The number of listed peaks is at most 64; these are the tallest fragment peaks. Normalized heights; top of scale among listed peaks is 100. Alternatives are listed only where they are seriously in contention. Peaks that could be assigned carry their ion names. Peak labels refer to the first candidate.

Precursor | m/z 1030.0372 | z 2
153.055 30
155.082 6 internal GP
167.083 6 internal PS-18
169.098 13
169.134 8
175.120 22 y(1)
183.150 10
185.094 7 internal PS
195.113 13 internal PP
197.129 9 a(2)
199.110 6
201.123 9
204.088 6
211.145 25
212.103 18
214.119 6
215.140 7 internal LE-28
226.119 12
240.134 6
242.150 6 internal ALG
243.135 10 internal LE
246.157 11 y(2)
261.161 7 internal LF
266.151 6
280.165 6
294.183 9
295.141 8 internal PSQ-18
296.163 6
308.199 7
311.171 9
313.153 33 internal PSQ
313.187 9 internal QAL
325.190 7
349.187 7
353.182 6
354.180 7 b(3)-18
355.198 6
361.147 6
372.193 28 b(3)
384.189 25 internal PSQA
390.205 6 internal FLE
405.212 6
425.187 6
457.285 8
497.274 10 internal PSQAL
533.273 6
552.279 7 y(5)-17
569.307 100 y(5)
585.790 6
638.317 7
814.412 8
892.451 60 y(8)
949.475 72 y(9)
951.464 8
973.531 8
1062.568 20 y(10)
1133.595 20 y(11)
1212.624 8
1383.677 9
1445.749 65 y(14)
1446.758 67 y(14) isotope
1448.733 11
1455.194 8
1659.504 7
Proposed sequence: [-17.0265]-QLFLEPSQALGPPEPPEAR
Confidence in the match: 99%
Mods: cyclisation to pyroglutamate on the N-terminus
Formula: C94H143N23O29
Theoretical neutral mass: 2058.0422 Da
Explained intensity: 66%
Backbone bonds with an ion: 9 of 18
Species: Homo sapiens
Precursor neutral mass: 2058.060 Da

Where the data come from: Sampled organism(s): Homo sapiens. Sample details: extract: multiplexed inhibitor bead enrichment, on-bead trypsin digestion; method: Q Exactive LC-MS/MS. Proteolysis: trypsin. Acquired with HCD fragmentation.